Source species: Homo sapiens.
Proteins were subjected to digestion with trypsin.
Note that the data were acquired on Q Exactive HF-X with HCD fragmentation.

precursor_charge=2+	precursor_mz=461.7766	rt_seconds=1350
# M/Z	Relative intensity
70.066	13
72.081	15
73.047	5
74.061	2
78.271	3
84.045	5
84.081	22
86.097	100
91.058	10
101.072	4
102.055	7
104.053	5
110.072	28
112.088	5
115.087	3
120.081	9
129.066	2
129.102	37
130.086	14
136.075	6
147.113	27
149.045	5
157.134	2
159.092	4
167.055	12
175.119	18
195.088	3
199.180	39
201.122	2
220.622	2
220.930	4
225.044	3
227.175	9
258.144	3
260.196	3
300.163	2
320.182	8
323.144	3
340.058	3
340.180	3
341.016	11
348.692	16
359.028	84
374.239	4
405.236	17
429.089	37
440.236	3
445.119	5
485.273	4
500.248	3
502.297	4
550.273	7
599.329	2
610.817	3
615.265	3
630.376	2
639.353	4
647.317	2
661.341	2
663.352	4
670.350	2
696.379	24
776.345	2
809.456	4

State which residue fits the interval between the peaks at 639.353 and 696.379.
The residue mass of glycine (G) is 57.021, which matches the gap of 57.026.

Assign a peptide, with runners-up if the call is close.
- LLGHQNLK	almost certain

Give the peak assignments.
147.113	y1
260.196	y2
374.239	y3
502.297	y4
639.353	y5
320.182	y5²⁺
696.379	y6
348.692	y6²⁺
809.456	y7
405.236	y7²⁺
227.175	b2
663.352	b6
129.102	y1-H2O
130.086	y1-NH3
485.273	y4-NH3
340.180	y6-NH3²⁺
199.180	a2
195.088	internal GH
323.144	internal GHQ
84.045	immonium Q-NH3
84.081	immonium K-NH3
86.097	immonium L/I
101.072	immonium Q
110.072	immonium H

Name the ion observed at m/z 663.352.
For m/z 663.352, the assignment is b6: the first 6 residues (LLGHQN), charge 1+.